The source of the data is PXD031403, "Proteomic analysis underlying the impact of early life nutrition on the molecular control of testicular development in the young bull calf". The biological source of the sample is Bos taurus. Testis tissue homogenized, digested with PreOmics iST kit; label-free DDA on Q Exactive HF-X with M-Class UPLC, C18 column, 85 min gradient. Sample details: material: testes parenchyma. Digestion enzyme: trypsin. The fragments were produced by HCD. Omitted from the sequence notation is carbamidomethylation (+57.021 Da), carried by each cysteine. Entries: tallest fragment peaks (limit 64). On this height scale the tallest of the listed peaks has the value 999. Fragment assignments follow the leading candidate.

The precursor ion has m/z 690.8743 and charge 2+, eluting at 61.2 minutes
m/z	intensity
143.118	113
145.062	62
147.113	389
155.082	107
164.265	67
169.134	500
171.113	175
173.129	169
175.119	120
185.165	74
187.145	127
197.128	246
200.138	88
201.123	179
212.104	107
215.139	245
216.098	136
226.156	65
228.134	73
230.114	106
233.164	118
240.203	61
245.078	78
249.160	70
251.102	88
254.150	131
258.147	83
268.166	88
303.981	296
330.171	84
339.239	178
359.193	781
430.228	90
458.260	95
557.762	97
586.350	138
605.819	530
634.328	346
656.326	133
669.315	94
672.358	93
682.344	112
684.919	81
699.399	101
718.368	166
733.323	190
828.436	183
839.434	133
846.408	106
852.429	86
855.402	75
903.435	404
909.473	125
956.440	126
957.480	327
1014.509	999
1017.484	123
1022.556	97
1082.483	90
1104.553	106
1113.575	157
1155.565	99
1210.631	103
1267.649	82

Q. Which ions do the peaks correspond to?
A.
y1 +K 147.113
y3 +PD 359.193
y4 +V 458.260
y6 +LQ 699.399
y7 +E 828.436
y8 +E 957.480
y9 +G 1014.509
y10 +V 1113.575
y11 +P 1210.631
y11++ 605.819
y12 +G 1267.649
y12++ 634.328
b2 +IG 171.113
b3 +P 268.166
b7 682.344
b10 +LQV 1022.556
a2 143.118
int GP 155.082
int PV-CO 169.134
int PV 197.128
int QV-CO 200.138
int QV 228.134
int GPV 254.150

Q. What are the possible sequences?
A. IGPVGEELQVPDK
Assignment confidence: 0.99